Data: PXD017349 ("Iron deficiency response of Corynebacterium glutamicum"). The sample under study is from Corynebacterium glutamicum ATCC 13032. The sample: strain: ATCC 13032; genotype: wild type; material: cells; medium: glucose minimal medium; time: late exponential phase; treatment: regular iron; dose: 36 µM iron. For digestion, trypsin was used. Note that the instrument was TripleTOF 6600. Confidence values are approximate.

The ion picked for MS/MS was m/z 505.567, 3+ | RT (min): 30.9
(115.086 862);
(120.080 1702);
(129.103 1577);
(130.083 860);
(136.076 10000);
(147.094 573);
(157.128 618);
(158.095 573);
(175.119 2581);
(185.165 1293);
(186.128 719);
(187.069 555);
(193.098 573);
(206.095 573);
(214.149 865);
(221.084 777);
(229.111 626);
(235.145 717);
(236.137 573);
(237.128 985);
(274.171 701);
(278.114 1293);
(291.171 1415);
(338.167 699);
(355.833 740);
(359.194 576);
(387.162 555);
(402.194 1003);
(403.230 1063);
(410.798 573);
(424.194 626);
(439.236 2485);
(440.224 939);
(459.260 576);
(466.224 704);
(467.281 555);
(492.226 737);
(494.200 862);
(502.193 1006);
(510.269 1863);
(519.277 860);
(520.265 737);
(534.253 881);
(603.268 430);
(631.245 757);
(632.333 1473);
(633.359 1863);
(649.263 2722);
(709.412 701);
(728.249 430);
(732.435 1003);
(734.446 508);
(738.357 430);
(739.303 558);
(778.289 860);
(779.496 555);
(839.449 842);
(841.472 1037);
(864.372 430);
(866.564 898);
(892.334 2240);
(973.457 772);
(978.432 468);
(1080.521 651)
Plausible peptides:
1) FDRDDENLATYR, 99%
Mods: none; Calculated mass: 1513.6797 Da; Matched intensity: 40%; Bond coverage: 6 of 11; Source protein: ATP-dependent RNA helicase DeaD (deaD, Q8NR96); Position in protein: 573-584
Peak assignments:
(115.086 862) <?>;
(120.080 1702) <imm F>;
(129.103 1577) <?>;
(130.083 860) <?>;
(136.076 10000) <imm Y>;
(147.094 573) <?>;
(157.128 618) <?>;
(158.095 573) <y1-17>;
(175.119 2581) <y1>;
(185.165 1293) <?>;
(186.128 719) <?>;
(187.069 555) <?>;
(193.098 573) <?>;
(206.095 573) <?>;
(214.149 865) <?>;
(221.084 777) <?>;
(229.111 626) <?>;
(235.145 717) <?>;
(236.137 573) <?>;
(237.128 985) <?>;
(274.171 701) <?>;
(278.114 1293) <?>;
(291.171 1415) <?>;
(338.167 699) <?>;
(355.833 740) <?>;
(359.194 576) <?>;
(387.162 555) <int(DRD)>;
(402.194 1003) <?>;
(403.230 1063) <?>;
(410.798 573) <?>;
(424.194 626) <?>;
(439.236 2485) <y3>;
(440.224 939) <?>;
(459.260 576) <?>;
(466.224 704) <?>;
(467.281 555) <?>;
(492.226 737) <?>;
(494.200 862) <?>;
(502.193 1006) <int(DRDD)>;
(510.269 1863) <y4>;
(519.277 860) <?>;
(520.265 737) <?>;
(534.253 881) <?>;
(603.268 430) <?>;
(631.245 757) <b5-18>;
(632.333 1473) <?>;
(633.359 1863) <?>;
(649.263 2722) <b5>;
(709.412 701) <?>;
(728.249 430) <?>;
(732.435 1003) <?>;
(734.446 508) <?>;
(738.357 430) <?>;
(739.303 558) <?>;
(778.289 860) <b6>;
(779.496 555) <?>;
(839.449 842) <?>;
(841.472 1037) <?>;
(864.372 430) <?>;
(866.564 898) <?>;
(892.334 2240) <b7>;
(973.457 772) <?>;
(978.432 468) <?>;
(1080.521 651) <?>